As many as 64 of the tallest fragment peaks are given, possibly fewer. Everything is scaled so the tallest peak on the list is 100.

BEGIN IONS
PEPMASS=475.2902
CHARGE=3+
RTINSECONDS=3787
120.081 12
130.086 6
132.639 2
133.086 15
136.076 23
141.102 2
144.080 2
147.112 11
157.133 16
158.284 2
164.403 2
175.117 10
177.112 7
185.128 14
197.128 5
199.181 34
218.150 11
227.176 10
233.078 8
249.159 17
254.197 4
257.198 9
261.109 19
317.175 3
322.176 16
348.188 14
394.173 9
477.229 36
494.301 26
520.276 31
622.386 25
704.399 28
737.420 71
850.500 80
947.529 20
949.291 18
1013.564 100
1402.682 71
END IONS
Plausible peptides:
1) LLALYLDKYIAK (0.99)
Mods: none | Monoisotopic mass: 1422.8486 Da | Mass error: +0.1 ppm | Share of listed intensity explained: 60% | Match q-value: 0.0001 | Protein: AAA+ ATPase domain-containing protein (CHLRE_03g144967v5, A0A2K3DV76) | Location: 489-500 | Species: Chlamydomonas reinhardtii
Identified fragments:
130.086 y1-NH3
136.076 Imm-Y
147.112 y1
157.133 LA-CO internal
185.128 LA internal
199.181 a2
218.150 y2
227.176 b2
348.188 ALY internal
494.301 y4
520.276 YLDK internal
622.386 y5
737.420 y6
850.500 y7
1013.564 y8

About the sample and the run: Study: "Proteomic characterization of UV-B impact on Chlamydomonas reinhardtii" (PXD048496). In terms of species, the sample is from Chlamydomonas reinhardtii. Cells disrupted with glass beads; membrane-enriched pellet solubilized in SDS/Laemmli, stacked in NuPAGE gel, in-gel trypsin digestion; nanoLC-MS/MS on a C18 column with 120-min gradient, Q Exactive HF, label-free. Sample conditions: material: cells, membrane-enriched pellet; treatment: control (UV-B blocked); time: 16 h; medium: High Salt Medium. Proteins were cut into peptides with trypsin. What were the spectra measured on? Q Exactive HF.